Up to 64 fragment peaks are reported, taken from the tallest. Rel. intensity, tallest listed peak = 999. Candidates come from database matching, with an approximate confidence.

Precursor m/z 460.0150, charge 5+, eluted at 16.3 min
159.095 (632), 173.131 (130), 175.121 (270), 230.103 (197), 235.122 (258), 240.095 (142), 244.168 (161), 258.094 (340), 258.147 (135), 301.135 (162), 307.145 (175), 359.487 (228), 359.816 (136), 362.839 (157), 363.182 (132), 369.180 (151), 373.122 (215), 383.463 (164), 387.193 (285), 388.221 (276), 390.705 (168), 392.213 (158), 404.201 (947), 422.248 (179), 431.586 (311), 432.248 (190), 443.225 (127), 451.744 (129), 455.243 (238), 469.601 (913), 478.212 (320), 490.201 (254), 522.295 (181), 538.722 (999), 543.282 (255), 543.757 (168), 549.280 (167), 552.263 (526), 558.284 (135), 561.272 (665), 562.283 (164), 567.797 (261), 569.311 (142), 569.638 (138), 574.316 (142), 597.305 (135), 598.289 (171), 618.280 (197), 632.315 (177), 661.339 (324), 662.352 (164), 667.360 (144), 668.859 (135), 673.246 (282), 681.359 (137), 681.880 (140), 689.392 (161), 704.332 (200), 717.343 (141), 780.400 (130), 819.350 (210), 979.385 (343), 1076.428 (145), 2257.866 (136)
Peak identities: 307.145 -> y2, 404.201 -> y3, 704.332 -> y5, 819.350 -> y6, 979.385 -> y7, 490.201 -> y7++, 1076.428 -> y8, 538.722 -> y8++, 359.487 -> y8+++, 258.147 -> b2, 387.193 -> b3, 543.282 -> b5, 561.272 -> b10++, 369.180 -> b3-H2O, 235.122 -> b4-NH3++, 552.263 -> b10-H2O++, 363.182 -> internal PHQ, 373.122 -> internal PC(+57.02)D, 478.212 -> internal PHQD, 673.246 -> internal PC(+57.02)DYH
Peptide matches:
1) KEEVGTPHQDVPC(+57.02)DYHPC(+57.02)K: very strong, 99%
Modifications: carbamidomethylation on C13 and carbamidomethylation on C18 | Molecular formula: C97H146N28O33S2 | Precursor mass error: +14.7 ppm | Protein: Leucine-rich repeat neuronal protein 4 (LRRN4, Q8WUT4) | Organism: Homo sapiens | Measured neutral mass: 2295.039 Da

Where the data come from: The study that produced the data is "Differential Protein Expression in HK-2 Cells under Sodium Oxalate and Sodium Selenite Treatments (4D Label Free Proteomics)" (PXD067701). The biological material was derived from Homo sapiens. Human proximal tubular HK-2 cells were exposed to sodium oxalate (with sodium selenite also studied) to investigate oxalate-induced injury and ferroptosis by label-free proteomics. These runs hold untreated HK-2 cells and sodium oxalate-treated cells, three replicates each. The sample: strain: HK-2; material: cells. For digestion, trypsin was used. Acquisition: HCD on Q Exactive.